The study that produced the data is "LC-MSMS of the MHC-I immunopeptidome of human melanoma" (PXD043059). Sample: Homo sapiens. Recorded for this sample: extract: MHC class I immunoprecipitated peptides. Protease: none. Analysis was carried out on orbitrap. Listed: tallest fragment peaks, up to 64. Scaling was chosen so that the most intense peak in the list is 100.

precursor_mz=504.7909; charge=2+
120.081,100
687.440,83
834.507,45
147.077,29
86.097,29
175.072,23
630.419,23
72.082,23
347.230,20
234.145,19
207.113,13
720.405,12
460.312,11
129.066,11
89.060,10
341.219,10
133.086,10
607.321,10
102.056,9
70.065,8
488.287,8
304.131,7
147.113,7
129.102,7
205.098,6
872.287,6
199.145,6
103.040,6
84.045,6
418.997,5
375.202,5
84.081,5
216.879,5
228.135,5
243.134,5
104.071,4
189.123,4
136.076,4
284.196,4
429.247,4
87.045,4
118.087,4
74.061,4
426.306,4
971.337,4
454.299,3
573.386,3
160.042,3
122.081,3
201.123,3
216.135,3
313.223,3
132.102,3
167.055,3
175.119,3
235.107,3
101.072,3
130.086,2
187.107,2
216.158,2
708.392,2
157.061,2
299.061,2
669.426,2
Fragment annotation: 147.113 -> y1 +K, 234.145 -> y2 +S, 347.230 -> y3 +L, 460.312 -> y4 +I, 630.419 -> y6 +GL, 687.440 -> y7 +G, 834.507 -> y8 +F, 175.072 -> b2 +SS, 129.102 -> y1-H2O, 130.086 -> y1-NH3, 216.135 -> y2-H2O, 669.426 -> y7-H2O, 157.061 -> b2-H2O, 304.131 -> b3-H2O, 147.077 -> a2, 201.123 -> LS internal, 205.098 -> FG internal, 207.113 -> SF-CO internal, 228.135 -> GGL internal, 235.107 -> SF internal, 284.196 -> GLI internal, 341.219 -> GGLI internal, 375.202 -> FGGL internal, 84.081 -> imm(K-NH3), 86.097 -> imm(L/I), 120.081 -> imm(F)
Top hit: SSFGGLILSK
Conf.: 0.99
Next best: none close
Modifications: none; Precursor error: +2.1 ppm; Share of listed intensity explained: 69%; Bonds covered: 7 of 9; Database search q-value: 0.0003; Order not shown by the fragments: G5-L6